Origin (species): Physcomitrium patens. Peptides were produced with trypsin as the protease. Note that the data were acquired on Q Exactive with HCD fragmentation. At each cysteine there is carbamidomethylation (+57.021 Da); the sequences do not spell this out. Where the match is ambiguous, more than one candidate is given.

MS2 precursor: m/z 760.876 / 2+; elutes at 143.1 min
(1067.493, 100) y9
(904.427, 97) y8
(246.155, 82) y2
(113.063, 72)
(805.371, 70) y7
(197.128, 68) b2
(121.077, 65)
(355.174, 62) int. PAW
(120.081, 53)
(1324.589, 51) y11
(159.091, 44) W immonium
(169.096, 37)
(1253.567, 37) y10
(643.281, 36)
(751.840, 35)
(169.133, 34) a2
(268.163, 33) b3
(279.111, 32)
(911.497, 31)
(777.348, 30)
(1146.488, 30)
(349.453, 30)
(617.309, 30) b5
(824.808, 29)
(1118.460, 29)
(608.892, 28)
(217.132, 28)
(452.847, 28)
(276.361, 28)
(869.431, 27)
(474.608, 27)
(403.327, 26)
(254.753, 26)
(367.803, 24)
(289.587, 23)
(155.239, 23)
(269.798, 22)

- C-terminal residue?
  That is arginine (R).

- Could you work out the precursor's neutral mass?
  It is 1519.737 Da, since (m/z − 1.00728) × 2 gives that value.

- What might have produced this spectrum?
  1. VPAWYVTVEDDAR, probability 0.99